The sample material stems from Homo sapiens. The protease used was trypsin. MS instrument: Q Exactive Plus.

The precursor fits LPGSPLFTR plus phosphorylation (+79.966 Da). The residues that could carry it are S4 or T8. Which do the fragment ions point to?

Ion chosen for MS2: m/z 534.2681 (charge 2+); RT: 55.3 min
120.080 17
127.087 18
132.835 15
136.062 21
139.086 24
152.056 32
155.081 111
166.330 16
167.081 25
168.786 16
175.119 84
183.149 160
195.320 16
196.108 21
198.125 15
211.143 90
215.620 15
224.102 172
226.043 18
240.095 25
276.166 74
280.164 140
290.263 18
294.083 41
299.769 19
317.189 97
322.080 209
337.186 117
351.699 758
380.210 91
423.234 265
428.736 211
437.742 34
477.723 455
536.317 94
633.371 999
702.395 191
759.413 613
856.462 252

The modification is located at S4, i.e. LPGS[+79.9663]PLFTR. S4 accounts for y5^2 at 317.189, y3 at 423.234 and y5 at 633.371, which T8 cannot do.

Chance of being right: 0.99
Identified fragments: 175.119 y1 | 276.166 y2 | 423.234 y3 | 536.317 y4 | 633.371 y5 | 317.189 y5^2 | 477.723 y8^2 | 211.143 b2 | 702.395 y6-98 | 351.699 y6-98^2 | 759.413 y7-98 | 380.210 y7-98^2 | 856.462 y8-98 | 428.736 y8-98^2 | 337.186 b4-98 | 183.149 a2 | 127.087 PG-28 internal | 155.081 PG internal | 322.080 PGS[+79.9663] internal | 120.080 imm. F